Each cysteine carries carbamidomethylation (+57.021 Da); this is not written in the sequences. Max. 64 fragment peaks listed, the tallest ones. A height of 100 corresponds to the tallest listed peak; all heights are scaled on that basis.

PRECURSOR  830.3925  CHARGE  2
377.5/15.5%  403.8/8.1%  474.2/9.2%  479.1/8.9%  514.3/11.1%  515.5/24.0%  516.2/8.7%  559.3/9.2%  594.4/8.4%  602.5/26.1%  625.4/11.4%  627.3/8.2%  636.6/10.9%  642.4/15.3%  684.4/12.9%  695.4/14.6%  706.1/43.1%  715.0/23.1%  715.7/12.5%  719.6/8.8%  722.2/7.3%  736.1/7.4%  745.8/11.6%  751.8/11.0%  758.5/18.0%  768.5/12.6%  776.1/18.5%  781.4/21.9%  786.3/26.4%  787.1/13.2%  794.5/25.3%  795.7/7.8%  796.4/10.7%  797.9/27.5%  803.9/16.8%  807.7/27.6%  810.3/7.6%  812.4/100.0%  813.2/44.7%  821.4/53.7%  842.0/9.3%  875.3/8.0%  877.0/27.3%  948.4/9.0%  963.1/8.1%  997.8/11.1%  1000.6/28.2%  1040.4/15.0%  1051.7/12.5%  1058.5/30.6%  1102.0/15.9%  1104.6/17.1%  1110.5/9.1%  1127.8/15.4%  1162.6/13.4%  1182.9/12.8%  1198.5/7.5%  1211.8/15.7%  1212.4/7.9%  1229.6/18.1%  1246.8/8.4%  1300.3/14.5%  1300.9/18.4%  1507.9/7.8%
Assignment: CAQAQTGIDLSTCTK(+6)
Conf.: 0.99
PTMs: a heavy SILAC label on K15; Monoisotopic mass: 1658.7699 Da; Protein match: Cell cycle and apoptosis regulator protein 2 (Ccar2, Q8VDP4); Protein positions: 387-401; Neutral mass: 1658.770 Da; Stretches of unproven order: C1-A2, A4-Q5, G7-L10, C13-T14
Peak annotations:
mz,ion
812.4,b_8-H2O
821.4,prec-H2O²⁺
706.1,y_13-H2O²⁺
1058.5,b_10
1000.6,y_9
602.5,y_5
515.5,y_4
715.0,y_13²⁺
1300.9,y_12
1229.6,y_11 or b_12-NH3
642.4,b_6-H2O
559.3,b_5
1246.8,b_12
1507.9,b_14

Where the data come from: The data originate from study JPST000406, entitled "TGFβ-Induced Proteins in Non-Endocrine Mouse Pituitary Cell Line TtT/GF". Sample species: Mus musculus. The sample: strain: TtT/GF; material: cultured cells; silac mix: vehicle (light) and TGFβ (heavy); fraction: fraction 7. Digestion: trypsin. These spectra were measured on LTQ Orbitrap. Expect fragment mass errors of up to 0.5 m/z.